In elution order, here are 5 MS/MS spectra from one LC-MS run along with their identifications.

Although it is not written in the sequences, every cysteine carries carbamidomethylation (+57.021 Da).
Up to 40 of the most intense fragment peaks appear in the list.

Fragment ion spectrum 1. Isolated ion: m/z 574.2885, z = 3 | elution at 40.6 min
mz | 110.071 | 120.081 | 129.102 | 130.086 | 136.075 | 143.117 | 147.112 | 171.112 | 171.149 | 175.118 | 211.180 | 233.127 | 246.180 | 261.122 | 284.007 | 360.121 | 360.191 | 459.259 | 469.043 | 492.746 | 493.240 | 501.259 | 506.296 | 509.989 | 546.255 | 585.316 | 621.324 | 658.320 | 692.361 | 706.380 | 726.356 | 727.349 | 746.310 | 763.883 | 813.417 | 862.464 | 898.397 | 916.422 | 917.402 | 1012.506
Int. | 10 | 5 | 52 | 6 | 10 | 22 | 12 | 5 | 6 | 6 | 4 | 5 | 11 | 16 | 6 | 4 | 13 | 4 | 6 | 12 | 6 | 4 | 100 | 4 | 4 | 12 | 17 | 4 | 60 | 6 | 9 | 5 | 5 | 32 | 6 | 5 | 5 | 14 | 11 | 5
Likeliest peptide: GLKPM[Oxidation]DSNGLADPYVK - high
Peak annotations: 129.10 = y1-H2O, 130.09 = y1-NH3, 136.08 = imm. Y, 143.12 = a2, 147.11 = y1, 171.11 = b2, 233.13 = internal PY-CO, 246.18 = y2, 261.12 = internal PY, 360.12 = internal PM[Oxidation]D, 360.19 = internal PYV, 506.30 = y4, 621.32 = y5, 658.32 = b6, 692.36 = y6, 727.35 = b7-H2O, 862.46 = y8, 898.40 = b9-H2O, 916.42 = b9

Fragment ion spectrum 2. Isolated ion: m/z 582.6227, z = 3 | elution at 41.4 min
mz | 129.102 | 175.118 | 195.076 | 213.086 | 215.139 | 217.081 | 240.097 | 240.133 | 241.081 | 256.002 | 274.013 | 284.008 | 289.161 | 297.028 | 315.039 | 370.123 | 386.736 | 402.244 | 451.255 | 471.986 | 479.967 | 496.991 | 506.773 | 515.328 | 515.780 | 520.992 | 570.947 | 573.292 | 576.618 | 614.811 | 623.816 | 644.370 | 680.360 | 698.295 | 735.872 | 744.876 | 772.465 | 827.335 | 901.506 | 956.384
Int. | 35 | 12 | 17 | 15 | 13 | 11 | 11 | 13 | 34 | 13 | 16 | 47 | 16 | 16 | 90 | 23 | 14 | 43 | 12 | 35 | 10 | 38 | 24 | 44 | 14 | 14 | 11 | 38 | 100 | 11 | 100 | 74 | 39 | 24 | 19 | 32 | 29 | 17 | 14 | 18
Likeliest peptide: QEELTDEEKEIINR - high
Peak annotations: 175.12 = y1, 215.14 = internal LT, 217.08 = internal TD, 240.10 = b2-H2O, 241.08 = b2-NH3, 289.16 = y2, 370.12 = b3-NH3, 386.74 = y6++, 402.24 = y3, 451.26 = y7++, 506.77 = y8-H2O++, 515.33 = y4, 515.78 = y8++, 573.29 = y9++, 576.62 = parent-H2O+++, 614.81 = y10-H2O++, 623.82 = y10++, 644.37 = y5, 680.36 = y11++, 698.30 = b6-H2O, 735.87 = y12-H2O++, 744.88 = y12++, 772.47 = y6, 827.34 = b7-H2O, 901.51 = y7, 956.38 = b8-H2O

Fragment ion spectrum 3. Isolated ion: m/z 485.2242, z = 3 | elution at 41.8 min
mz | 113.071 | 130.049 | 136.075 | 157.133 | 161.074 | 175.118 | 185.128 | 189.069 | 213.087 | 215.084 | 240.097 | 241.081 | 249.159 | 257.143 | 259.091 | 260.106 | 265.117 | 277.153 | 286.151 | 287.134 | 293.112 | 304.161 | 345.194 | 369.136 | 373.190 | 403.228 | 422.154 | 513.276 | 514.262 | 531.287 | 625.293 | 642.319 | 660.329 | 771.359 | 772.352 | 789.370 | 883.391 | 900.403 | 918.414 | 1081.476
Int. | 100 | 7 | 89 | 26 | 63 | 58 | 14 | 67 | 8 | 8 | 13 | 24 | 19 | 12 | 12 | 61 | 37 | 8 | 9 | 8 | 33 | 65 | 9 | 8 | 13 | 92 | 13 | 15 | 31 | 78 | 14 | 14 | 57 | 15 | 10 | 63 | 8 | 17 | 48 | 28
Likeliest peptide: GMALYEEEQVER - high
Peak annotations: 136.08 = imm. Y, 157.13 = internal AL-CO, 161.07 = a2, 175.12 = y1, 185.13 = internal AL, 189.07 = b2, 241.08 = internal EE-H2O, 249.16 = internal LY-CO, 257.14 = y4-H2O++, 259.09 = internal EE, 260.11 = b3, 265.12 = internal YE-CO, 277.15 = internal LY, 286.15 = y2-H2O, 287.13 = y2-NH3, 293.11 = internal YE, 304.16 = y2, 345.19 = a4, 373.19 = b4, 403.23 = y3, 422.15 = internal YEE, 513.28 = y4-H2O, 514.26 = y4-NH3, 531.29 = y4, 642.32 = y5-H2O, 660.33 = y5, 771.36 = y6-H2O, 772.35 = y6-NH3, 789.37 = y6, 900.40 = y7-H2O, 918.41 = y7, 1081.48 = y8

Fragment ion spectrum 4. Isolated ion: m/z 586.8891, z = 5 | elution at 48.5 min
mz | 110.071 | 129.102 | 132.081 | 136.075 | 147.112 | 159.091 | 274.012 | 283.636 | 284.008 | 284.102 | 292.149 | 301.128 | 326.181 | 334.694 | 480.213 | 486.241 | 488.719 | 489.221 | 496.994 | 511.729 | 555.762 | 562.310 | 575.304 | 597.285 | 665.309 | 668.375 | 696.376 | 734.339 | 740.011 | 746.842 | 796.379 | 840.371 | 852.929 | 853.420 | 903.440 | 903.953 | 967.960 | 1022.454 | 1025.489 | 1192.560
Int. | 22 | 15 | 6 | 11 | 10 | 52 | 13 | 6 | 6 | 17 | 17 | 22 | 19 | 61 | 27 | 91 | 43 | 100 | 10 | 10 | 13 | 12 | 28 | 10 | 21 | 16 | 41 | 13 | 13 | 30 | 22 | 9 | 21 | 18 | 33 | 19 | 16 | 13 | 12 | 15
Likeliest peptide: NTRNPIWNETLVYHGITDEDMQRK - high
Peak annotations: 110.07 = imm. H, 129.10 = y1-H2O, 136.08 = imm. Y, 147.11 = y1, 159.09 = imm. W, 283.64 = b5-NH3++, 292.15 = b5++, 301.13 = internal WN, 486.24 = b4, 511.73 = y8++, 562.31 = y4, 665.31 = y11++, 696.38 = b6, 746.84 = y12++, 796.38 = y13++, 852.93 = y14++, 903.44 = y15++, 967.96 = y16++, 1022.45 = y8, 1192.56 = y10

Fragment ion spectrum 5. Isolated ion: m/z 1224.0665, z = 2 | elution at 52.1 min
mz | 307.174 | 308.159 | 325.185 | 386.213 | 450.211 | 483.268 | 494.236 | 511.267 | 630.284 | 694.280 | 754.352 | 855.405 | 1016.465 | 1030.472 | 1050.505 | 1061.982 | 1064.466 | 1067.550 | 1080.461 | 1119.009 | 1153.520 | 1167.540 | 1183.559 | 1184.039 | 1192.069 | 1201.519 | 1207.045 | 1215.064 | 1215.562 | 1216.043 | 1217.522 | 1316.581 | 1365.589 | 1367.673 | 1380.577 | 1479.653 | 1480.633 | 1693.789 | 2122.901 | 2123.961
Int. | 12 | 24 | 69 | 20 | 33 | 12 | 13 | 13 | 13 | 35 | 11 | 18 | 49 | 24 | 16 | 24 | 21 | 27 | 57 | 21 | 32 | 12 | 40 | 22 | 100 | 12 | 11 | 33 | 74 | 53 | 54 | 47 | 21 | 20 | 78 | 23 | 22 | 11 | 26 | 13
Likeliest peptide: NPIWNETLVYHGITDEDM[Oxidation]QR - high
Peak annotations: 307.17 = b3-H2O, 308.16 = b3-NH3, 325.19 = b3, 386.21 = y3-CH4SO, 450.21 = y3, 483.27 = a4, 494.24 = b4-NH3, 511.27 = b4, 630.28 = y5-CH4SO, 694.28 = y5, 754.35 = b6, 855.41 = b7, 1016.47 = y9-CH4SO, 1061.98 = y17++, 1064.47 = b18-NH3++, 1067.55 = b9, 1080.46 = y9, 1153.52 = y10-CH4SO, 1192.07 = parent-CH4SO++, 1215.06 = parent-H2O++, 1215.56 = parent-NH3++, 1217.52 = y10, 1316.58 = y11-CH4SO, 1367.67 = b11, 1380.58 = y11, 1479.65 = y12, 1693.79 = y14

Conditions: The biological material was derived from Homo sapiens. The protein sample was treated with trypsin for digestion. Fragmented using HCD.